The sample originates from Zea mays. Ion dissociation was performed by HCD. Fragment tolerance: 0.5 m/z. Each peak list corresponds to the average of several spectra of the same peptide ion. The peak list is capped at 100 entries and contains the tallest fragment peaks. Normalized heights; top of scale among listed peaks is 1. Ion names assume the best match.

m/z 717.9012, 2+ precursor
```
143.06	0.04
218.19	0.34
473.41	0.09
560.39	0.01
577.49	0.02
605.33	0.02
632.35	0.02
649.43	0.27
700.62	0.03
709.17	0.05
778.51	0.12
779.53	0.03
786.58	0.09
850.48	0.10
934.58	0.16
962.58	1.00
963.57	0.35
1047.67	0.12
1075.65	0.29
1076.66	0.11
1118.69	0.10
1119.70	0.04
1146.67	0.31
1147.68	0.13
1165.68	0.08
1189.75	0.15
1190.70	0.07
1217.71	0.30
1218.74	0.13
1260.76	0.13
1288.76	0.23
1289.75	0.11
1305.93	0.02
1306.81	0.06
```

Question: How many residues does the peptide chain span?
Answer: 13 residues long.

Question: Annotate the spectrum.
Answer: 218.19 y2, 473.41 y5, 632.35 b5-NH3, 649.43 b5, 709.17 precursor-H2O++, 778.51 b6, 779.53 b6 isotope, 786.58 y8, 934.58 a8, 962.58 b8, 963.57 b8 isotope, 1047.67 a9, 1075.65 b9, 1076.66 b9 isotope, 1118.69 a10, 1146.67 b10, 1165.68 y11, 1189.75 a11, 1217.71 b11, 1218.74 b11 isotope, 1260.76 a12, 1288.76 b12, 1289.75 b12 isotope

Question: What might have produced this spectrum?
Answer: LRYTDEALIAAAK (secure, 99%)

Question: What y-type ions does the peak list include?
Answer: y2, y5, y8 and y11.

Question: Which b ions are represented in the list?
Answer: b5, b6, b8, b9, b10, b11 and b12.

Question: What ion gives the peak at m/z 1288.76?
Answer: The peak at m/z 1288.76 comes from b12, that is, the first 12 residues (LRYTDEALIAAA), charge 1+.

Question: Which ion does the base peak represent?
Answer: The ion observed at m/z 962.58 is b8. It represents the first 8 residues (LRYTDEAL), charge 1+.